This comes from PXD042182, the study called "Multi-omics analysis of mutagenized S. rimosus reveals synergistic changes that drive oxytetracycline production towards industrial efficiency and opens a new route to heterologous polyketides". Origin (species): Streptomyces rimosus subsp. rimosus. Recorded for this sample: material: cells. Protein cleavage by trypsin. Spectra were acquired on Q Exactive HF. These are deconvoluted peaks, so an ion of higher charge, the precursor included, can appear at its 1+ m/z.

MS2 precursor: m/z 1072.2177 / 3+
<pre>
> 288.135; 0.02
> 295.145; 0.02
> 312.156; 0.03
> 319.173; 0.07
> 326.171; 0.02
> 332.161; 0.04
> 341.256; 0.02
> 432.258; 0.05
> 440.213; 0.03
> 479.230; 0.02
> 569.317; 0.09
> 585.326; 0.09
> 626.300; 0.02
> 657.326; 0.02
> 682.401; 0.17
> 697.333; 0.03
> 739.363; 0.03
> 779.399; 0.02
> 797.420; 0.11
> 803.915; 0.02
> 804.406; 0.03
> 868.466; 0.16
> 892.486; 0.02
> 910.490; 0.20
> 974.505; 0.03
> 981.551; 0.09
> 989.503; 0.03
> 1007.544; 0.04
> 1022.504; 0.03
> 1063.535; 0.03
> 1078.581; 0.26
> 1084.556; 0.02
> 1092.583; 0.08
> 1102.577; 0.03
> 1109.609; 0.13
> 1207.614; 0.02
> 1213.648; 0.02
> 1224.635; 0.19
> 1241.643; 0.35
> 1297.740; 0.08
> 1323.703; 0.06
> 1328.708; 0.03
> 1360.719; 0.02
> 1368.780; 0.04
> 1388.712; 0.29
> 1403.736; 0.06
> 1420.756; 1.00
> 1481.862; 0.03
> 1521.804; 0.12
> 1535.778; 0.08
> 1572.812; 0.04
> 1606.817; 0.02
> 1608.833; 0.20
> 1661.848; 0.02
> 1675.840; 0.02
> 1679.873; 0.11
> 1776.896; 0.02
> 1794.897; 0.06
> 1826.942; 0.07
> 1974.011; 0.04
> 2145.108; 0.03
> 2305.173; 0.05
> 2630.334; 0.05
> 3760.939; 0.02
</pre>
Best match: KLVEDPDLPAYFFASTPVDQLADLHLGSR - 99%
Calculated monoisotopic mass: 3213.6346 Da
Mass error: -1.0 ppm
Explained intensity: 90%
Cleavages seen: 21 of 28
Source protein: Phosphoenolpyruvate carboxylase (ppc, A0ABY3Z4W4)
Taxon: Streptomyces rimosus
Residues the ladder does not order: K1-V3, E4-D5, P6-L8, G27-R29
Marked peaks: int(FF) = 295.145, int(PVD) = 312.156, y3+ = 319.173, int(PDL) = 326.171, int(PAY) = 332.161, b3+ = 341.256, y4+ = 432.258, int(PVDQ) = 440.213, int(PAYF) = 479.230, y5+ = 569.317, b5+ = 585.326, int(PAYFF) = 626.300, int(PDLPAY) = 657.326, y6+ = 682.401, int(PAYFFA) = 697.333, b7-H2O+ = 779.399, y7+ = 797.420, b14++ = 803.915, y8+ = 868.466, b8-H2O+ = 892.486, b8+ = 910.490, y9+ = 981.551, b9+ = 1007.544, b10+ = 1078.581, y10-NH3+ = 1092.583, y10+ = 1109.609, y11-NH3+ = 1207.614, a11+ = 1213.648, y11+ = 1224.635, b11+ = 1241.643, y12+ = 1323.703, a12+ = 1360.719, b12+ = 1388.712, y13-NH3+ = 1403.736, y13+ = 1420.756, y14+ = 1521.804, b13+ = 1535.778, b14+ = 1606.817, y15+ = 1608.833, b15-H2O+ = 1675.840, y16+ = 1679.873, b16-H2O+ = 1776.896, b16+ = 1794.897, y17+ = 1826.942, y18+ = 1974.011, y21+ = 2305.173, y24+ = 2630.334